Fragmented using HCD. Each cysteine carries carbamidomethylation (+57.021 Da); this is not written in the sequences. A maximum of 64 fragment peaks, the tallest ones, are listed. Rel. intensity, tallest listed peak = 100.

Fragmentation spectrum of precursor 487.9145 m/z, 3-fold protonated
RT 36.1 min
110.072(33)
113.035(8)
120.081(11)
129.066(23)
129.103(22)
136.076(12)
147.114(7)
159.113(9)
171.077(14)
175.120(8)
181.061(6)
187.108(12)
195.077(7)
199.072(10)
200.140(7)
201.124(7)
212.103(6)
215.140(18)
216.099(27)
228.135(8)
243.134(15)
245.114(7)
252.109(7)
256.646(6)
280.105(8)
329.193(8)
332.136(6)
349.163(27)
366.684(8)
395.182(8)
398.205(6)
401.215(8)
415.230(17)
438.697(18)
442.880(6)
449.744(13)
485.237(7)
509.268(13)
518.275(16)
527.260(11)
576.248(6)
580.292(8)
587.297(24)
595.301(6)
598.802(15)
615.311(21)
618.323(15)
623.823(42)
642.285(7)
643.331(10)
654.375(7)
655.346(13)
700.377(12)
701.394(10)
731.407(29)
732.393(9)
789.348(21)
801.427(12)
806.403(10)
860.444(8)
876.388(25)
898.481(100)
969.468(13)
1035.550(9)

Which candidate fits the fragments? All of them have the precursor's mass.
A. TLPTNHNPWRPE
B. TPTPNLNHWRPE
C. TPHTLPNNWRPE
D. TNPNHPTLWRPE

D, sequence TNPNHPTLWRPE.

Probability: 99%
Peaks accounted for: y7 898.481, y10(2+) 623.823, immonium H 110.072, b2 216.099, internal-PNH 349.163, y4 587.297, y10-NH3(2+) 615.311, y8(2+) 518.275, y8-H2O(2+) 509.268, y7(2+) 449.744, y5 700.377, y6 801.427, b2-NH3 199.072, y8 1035.550, y3 401.215, y2 245.114, internal-PTLWR 654.375